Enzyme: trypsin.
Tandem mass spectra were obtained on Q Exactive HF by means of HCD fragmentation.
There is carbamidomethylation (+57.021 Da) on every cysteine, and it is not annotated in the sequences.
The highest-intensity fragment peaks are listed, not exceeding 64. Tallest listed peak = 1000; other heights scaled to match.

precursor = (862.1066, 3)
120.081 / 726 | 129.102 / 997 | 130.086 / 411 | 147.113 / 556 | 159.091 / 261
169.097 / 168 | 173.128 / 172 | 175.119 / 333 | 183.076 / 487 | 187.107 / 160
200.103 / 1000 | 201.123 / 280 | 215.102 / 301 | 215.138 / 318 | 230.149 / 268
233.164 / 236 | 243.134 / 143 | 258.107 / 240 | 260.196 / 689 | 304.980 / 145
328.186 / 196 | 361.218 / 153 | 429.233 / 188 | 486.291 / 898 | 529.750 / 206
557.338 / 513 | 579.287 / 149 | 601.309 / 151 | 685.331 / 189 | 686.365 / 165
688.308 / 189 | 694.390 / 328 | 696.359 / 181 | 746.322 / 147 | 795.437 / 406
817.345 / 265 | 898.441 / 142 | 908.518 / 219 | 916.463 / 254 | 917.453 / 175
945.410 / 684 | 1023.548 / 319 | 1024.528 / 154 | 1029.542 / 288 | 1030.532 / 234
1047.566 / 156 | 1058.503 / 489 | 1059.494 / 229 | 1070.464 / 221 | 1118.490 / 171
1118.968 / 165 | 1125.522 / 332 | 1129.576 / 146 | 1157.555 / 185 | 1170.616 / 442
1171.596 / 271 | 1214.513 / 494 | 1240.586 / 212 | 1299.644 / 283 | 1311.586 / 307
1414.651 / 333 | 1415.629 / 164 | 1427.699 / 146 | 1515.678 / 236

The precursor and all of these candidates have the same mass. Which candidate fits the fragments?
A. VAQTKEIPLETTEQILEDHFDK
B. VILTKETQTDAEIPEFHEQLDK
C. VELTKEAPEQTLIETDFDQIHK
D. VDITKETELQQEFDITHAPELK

D
How many b and y ions match? 1 for A, 2 for B, 1 for C and 17 for D.

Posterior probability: 99%
Ion assignments:
- immonium F, 120.081
- y1-H2O, 129.102
- y1-NH3, 130.086
- y1, 147.113
- a2, 187.107
- b2, 215.102
- y2, 260.196
- b3, 328.186
- b4, 429.233
- y4, 486.291
- b5, 557.338
- b6, 686.365
- y6, 694.390
- y7, 795.437
- b8-H2O, 898.441
- y8, 908.518
- b8, 916.463
- y9, 1023.548
- b9, 1029.542
- y10, 1170.616
- y11, 1299.644
- y12, 1427.699
Probably co-isolated: REGVDMEQLLSLGSSDGDEKYEK, 3+, precursor 862.40. Ions: b6 688.308, y5 696.359, b7 817.345, b8 945.410, y9 1070.464, y11 1214.513